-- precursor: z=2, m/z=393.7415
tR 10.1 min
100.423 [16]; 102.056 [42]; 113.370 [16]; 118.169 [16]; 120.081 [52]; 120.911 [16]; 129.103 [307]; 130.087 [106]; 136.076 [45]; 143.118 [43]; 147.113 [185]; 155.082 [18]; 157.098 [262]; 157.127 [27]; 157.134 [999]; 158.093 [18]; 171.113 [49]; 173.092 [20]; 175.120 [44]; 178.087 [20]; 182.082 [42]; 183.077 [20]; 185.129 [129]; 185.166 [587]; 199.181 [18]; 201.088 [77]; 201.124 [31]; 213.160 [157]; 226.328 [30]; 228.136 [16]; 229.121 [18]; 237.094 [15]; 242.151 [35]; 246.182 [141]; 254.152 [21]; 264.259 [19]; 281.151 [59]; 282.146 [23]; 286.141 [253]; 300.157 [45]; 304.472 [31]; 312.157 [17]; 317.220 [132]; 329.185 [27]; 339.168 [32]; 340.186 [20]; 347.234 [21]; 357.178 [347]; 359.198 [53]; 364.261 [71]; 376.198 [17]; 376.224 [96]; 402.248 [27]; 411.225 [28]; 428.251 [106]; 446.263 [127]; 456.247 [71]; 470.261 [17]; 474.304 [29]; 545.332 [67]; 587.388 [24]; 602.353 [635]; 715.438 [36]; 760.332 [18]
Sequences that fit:
- ALGEVGLK (moderate)
- ALGVEGLK (very low)
Two adjacent residues could be the other way round.
Neutral mass: 785.468 Da
Ions assigned, taking the likeliest candidate: 102.06 [Imm-E], 129.10 [y1-H2O], 130.09 [y1-NH3], 147.11 [y1], 157.13 [a2], 185.13 [b2], 242.15 [b3], 282.15 [int. LGE-H2O], 286.14 [int. GEV], 300.16 [int. LGE], 317.22 [y3], 470.26 [b5], 545.33 [y5], 602.35 [y6], 715.44 [y7]

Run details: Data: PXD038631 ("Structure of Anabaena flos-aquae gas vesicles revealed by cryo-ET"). The sample analysed here came from Dolichospermum flos-aquae 04-10. Sample conditions: material: purified gas vesicles; treatment: cross-linker DSSO. The protease here was trypsin. Instrument used: Q Exactive HF. Fragmentation used: HCD.